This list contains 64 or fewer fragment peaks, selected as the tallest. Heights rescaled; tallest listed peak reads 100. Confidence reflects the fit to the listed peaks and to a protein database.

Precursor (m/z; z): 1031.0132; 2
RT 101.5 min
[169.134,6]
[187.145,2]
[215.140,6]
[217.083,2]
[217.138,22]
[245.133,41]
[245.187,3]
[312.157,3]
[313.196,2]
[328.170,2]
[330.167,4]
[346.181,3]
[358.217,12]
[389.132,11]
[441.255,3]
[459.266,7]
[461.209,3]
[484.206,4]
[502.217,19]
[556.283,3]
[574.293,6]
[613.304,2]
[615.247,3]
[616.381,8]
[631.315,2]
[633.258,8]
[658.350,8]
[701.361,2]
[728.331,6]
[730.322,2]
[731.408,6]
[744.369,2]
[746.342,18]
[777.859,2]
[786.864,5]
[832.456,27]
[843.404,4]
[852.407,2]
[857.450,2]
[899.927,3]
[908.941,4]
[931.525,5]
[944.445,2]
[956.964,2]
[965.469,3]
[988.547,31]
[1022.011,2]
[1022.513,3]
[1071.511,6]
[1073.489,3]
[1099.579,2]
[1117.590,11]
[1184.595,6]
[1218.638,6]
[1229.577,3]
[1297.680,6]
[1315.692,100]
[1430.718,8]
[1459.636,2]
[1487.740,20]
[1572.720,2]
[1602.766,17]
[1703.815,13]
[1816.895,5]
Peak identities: {"1315.692": "y12", "245.133": "b2", "988.547": "y9", "832.456": "y7", "217.138": "a2", "1487.740": "y14", "746.342": "b7", "1602.766": "y15", "1703.815": "y16", "358.217": "b3", "389.132": "internal TDGD", "1117.590": "y10", "616.381": "y5", "658.350": "y12(2+)", "1430.718": "y13", "459.266": "b4", "728.331": "b7-18", "731.408": "y6", "215.140": "internal LT", "574.293": "b5", "1218.638": "y11", "1297.680": "y12-18", "1816.895": "y17", "931.525": "y8", "330.167": "internal LTD", "346.181": "internal MLT", "461.209": "internal MLTD", "899.927": "b17-18(2+)", "441.255": "b4-18", "1022.513": "prec-17(2+)", "965.469": "b18(2+)", "556.283": "b5-18", "312.157": "internal LTD-18", "1229.577": "b12", "1073.489": "b10", "245.187": "y2", "852.407": "y16(2+)", "613.304": "b6-18", "944.445": "b9", "187.145": "internal LT-28", "1022.011": "prec-18(2+)", "956.964": "b18-17(2+)", "328.170": "internal MLT-18", "744.369": "y14(2+)", "217.083": "internal TD", "631.315": "b6", "1099.579": "y10-18"}
Proposed peptides:
- IMLTDGDPTEGVTDRSQIL, 99%
Mods: none
Precursor mass error: +1.1 ppm
Cleavages seen: 15 of 18
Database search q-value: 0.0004
Protein match: Inter-alpha-trypsin inhibitor heavy chain H1 (ITIH1, P19827)
Protein positions: 399-417
Protein's organism: Homo sapiens

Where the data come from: The biological material was derived from Homo sapiens. Sample details: method: Orbitrap Fusion Lumos, chymotrypsin digest, EThcD. The digest was prepared with chymotrypsin. The fragmentation method was HCD.